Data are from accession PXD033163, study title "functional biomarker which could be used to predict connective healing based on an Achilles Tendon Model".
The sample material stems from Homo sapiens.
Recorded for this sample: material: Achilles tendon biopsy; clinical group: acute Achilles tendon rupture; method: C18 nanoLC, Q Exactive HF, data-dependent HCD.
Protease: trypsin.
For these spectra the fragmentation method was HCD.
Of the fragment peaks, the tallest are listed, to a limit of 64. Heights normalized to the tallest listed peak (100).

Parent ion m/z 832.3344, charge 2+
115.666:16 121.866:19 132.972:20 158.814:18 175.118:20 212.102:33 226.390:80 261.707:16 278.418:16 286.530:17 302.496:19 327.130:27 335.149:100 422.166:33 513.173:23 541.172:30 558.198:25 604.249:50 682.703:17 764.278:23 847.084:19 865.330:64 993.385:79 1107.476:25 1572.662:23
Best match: [Carbamidomethyl]-GPDC[Carbamidomethyl]AIQTC[Carbamidomethyl]PGDC[Carbamidomethyl]R - likely
Fragment assignments:
  335.149 y2+
  993.385 y8+
  865.330 y7+
  604.249 y5+
  212.102 b2+
  327.130 b3+
  558.198 b5+
  764.278 y6+
  175.118 y1+